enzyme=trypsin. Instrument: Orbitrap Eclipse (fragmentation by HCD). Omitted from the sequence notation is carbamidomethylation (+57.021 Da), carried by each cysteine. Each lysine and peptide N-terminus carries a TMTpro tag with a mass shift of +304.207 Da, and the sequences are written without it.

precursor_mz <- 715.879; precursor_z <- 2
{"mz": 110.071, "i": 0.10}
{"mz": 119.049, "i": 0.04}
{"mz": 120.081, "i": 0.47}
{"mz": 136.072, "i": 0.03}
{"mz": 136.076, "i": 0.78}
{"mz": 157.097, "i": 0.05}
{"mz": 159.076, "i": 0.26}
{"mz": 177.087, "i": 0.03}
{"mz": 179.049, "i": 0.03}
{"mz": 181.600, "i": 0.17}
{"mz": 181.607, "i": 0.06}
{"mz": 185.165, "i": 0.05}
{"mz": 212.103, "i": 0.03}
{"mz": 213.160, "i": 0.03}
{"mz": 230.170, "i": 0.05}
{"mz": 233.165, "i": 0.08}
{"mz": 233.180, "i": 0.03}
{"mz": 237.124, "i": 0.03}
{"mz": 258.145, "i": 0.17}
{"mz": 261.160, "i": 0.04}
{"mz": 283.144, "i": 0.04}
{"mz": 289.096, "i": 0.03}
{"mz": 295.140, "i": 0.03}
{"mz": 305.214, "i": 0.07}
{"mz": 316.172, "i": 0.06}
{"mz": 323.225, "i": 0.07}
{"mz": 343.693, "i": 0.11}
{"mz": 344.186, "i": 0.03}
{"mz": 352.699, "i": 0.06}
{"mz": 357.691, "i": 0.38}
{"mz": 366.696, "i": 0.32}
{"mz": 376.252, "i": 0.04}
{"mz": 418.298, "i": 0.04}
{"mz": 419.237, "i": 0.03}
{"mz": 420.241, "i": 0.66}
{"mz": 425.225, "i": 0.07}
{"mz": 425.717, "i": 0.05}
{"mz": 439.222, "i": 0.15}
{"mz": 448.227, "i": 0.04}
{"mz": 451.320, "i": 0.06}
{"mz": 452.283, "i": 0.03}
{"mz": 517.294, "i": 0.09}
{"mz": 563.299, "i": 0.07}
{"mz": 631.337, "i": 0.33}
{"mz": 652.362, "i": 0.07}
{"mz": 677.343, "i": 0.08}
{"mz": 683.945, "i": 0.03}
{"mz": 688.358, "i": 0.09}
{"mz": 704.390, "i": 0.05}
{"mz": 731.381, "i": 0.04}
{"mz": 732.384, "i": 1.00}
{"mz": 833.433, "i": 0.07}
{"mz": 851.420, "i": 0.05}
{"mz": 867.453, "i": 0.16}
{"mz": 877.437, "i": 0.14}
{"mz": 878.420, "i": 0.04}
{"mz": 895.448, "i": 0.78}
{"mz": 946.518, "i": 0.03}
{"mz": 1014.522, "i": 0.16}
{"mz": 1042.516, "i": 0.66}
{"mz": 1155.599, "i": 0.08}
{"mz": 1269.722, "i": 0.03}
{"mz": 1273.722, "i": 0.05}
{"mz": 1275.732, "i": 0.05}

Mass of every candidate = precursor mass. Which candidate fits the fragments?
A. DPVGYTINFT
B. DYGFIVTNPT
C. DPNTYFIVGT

C fits best. How many b and y ions match? 2 for A, 1 for B and 8 for C.

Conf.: confident
Peaks accounted for:
120.081 F immonium
136.076 Y immonium
157.097 int. VG
159.076 y2-H2O
177.087 y2
185.165 int. IV-CO
212.103 int. PN
213.160 int. IV
233.165 int. FI-CO
258.145 y3-H2O
261.160 int. FI
305.214 cleaved tag
420.241 b1
517.294 b2
631.337 b3
704.390 a4
732.384 b4
867.453 a5
877.437 b5-H2O
878.420 b5-NH3
895.448 b5
1014.522 a6
1042.516 b6
1155.599 b7